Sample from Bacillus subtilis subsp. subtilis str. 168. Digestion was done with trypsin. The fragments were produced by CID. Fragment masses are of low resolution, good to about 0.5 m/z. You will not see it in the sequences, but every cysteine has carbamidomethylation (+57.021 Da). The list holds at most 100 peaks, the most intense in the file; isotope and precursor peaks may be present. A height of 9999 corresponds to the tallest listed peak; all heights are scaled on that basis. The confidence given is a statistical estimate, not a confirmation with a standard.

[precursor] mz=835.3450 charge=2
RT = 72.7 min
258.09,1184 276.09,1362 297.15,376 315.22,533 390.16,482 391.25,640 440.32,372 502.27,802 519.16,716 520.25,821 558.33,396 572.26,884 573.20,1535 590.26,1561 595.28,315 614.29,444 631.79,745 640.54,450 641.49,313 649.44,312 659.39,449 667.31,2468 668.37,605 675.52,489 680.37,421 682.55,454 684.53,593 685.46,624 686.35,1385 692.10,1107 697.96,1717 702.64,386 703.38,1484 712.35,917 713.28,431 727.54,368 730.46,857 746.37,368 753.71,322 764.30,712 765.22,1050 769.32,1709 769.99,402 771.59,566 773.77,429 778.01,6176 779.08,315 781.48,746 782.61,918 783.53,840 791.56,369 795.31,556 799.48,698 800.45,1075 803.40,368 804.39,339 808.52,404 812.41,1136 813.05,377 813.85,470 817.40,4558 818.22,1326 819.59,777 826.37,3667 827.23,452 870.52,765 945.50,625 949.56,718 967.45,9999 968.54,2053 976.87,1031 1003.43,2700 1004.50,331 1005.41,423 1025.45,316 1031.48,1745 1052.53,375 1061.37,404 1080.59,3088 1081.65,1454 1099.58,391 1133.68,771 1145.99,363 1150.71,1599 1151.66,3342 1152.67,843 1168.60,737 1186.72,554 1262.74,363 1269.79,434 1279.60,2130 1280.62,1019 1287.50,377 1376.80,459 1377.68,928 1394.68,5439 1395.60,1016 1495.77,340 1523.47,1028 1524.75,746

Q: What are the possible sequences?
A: DCNEAIHYFEDEK (99%)

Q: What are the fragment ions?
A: 258.09 (b2-H2O), 276.09 (b2), 390.16 (b3), 391.25 (y3), 519.16 (b4), 520.25 (y4), 572.26 (b5-H2O), 573.20 (b5-NH3), 590.26 (b5), 649.44 (y5-H2O), 667.31 (y5), 668.37 (y5 isotope), 686.35 (b6-NH3), 697.96 (y11++ or b11++), 703.38 (b6), 778.01 (y12++), 812.41 (y6-H2O or a7), 826.37 (prec-H2O++), 949.56 (y7-H2O), 967.45 (y7), 968.54 (y7 isotope), 1003.43 (b8), 1004.50 (b8 isotope), 1080.59 (y8), 1081.65 (y8 isotope), 1151.66 (y9), 1152.67 (y9 isotope), 1279.60 (b10), 1280.62 (y10), 1377.68 (y11-NH3), 1394.68 (y11), 1395.60 (y11 isotope)

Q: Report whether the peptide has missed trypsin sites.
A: Count: 0.

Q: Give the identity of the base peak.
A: The ion y7 gives the peak at m/z 967.45; it corresponds to the last 7 residues (HYFEDEK), charge 1+.

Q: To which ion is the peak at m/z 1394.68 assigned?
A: m/z 1394.68 is identified as y11, representing the last 11 residues (NEAIHYFEDEK), charge 1+.